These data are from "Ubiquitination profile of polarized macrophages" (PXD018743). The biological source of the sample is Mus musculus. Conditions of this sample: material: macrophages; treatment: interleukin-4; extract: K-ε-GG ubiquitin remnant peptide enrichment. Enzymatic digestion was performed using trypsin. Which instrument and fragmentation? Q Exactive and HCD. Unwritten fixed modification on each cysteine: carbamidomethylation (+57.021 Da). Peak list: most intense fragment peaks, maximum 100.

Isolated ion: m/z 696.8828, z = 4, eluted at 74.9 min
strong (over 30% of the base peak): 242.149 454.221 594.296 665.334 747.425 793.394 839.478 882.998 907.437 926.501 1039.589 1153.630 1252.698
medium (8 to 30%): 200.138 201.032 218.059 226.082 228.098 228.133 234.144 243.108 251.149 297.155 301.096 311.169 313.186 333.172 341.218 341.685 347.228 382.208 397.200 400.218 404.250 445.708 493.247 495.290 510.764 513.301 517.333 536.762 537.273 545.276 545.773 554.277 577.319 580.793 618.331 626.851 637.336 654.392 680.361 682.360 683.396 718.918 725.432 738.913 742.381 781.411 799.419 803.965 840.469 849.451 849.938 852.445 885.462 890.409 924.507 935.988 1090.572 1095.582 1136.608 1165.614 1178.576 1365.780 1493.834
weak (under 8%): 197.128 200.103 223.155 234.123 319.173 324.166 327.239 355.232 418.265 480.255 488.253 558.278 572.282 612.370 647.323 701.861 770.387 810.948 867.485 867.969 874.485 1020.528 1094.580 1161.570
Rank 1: LHGTAGGAQNLSALGALVNLSNAHLGSIK [0.99]
Modifications: none
Elemental formula: C120H202N38O38
Calculated mass: 2783.5042 Da
Mass error: -0.8 ppm
Matched intensity: 73%
Protein: Proline-, glutamic acid- and leucine-rich protein 1 (Pelp1, Q9DBD5)
Stretches of unproven order: L1-H2, G3-A5, S27-K29
Fragment ions:
int. AQ: 200.103
int. NL-CO: 200.138
a2: 223.155
int. NL: 228.133
int. ALG: 242.149
int. QN: 243.108
b2: 251.149
int. ALGA: 313.186
b8-H2O++: 324.166
b8++: 333.172
int. GALV: 341.218
y3: 347.228
int. LGAL: 355.232
b9++: 397.200
y4: 404.250
b10-NH3++: 445.708
b10++: 454.221
b5: 480.255
b11++: 510.764
y5: 517.333
b6: 537.273
b12-H2O++: 545.276
b12-H2O++ isotope: 545.773
b12++: 554.277
y11++: 577.319
b13-H2O++: 580.793
b7: 594.296
y12++: 626.851
b14-H2O++: 637.336
b8-H2O: 647.323
y6: 654.392
b8: 665.334
y13++: 683.396
b16-NH3++: 701.861
y14++: 718.918
y7: 725.432
y15-NH3++: 738.913
y15++: 747.425
b9: 793.394
y16++: 803.965
y8: 839.478
y18-NH3++: 874.485
y18++: 882.998
b10-NH3: 890.409
b10: 907.437
y9: 926.501
b11: 1020.528
y10: 1039.589
y11-NH3: 1136.608
y11: 1153.630
b13-NH3: 1161.570
b13: 1178.576
y12: 1252.698
y13: 1365.780
y15: 1493.834